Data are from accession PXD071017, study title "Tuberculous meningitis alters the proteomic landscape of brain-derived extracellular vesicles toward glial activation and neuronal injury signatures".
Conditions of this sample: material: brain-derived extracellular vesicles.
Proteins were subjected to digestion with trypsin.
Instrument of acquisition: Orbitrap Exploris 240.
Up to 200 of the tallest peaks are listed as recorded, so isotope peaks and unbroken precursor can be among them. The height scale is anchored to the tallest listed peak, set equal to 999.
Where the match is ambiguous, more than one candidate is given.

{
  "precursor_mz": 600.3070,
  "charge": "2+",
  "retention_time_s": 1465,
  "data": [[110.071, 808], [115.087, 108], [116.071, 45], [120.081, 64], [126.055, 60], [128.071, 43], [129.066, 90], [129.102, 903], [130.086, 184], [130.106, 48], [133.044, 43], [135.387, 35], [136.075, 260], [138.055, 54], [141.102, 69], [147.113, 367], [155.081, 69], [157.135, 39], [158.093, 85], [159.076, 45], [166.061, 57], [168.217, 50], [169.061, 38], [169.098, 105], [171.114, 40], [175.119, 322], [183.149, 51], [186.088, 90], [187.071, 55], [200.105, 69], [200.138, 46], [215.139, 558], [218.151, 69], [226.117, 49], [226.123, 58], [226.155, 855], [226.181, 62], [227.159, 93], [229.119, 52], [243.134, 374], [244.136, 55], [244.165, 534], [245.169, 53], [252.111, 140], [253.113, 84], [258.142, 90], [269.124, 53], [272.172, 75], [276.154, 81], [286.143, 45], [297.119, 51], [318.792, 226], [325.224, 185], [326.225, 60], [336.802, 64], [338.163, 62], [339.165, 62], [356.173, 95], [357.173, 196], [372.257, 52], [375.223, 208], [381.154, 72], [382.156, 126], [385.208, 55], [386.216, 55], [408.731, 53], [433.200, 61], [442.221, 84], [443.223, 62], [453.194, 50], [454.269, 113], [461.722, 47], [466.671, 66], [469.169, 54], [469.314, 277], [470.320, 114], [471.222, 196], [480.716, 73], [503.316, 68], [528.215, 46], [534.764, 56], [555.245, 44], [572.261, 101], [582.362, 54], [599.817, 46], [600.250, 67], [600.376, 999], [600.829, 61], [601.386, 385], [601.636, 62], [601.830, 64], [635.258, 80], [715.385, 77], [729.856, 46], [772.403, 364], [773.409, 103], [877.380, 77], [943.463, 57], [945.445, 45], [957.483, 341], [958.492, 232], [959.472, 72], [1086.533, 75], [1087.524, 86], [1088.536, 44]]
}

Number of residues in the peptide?
Residue count: 11.

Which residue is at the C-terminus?
The residue is lysine (K).

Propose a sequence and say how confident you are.
LEGQGDMPKPK
Confidence: 0.99

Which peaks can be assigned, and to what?
129.102 = y1-H2O+, 130.086 = y1-NH3+, 130.106 = y1-H2O+ isotope, 147.113 = y1+, 215.139 = a2+, 226.155 = y2-H2O+, 227.159 = y2-H2O+ isotope, 243.134 = b2+, 244.136 = b2+ isotope, 244.165 = y2+, 245.169 = y2+ isotope, 372.257 = y3+, 442.221 = y8-NH3++, 469.314 = y4+, 470.320 = y4+ isotope, 534.764 = y10-H2O++, 715.385 = y6+, 772.403 = y7+, 773.409 = y7+ isotope, 957.483 = y9+, 958.492 = y9+ isotope, 1086.533 = y10+

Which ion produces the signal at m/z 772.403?
The signal at m/z 772.403 corresponds to y7+, namely the last 7 residues (GDMPKPK), charge 1+.

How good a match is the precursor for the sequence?
Expected m/z 600.3081; deviation -1.8 ppm.

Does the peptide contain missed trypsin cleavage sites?
Zero.

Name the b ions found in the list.
b2.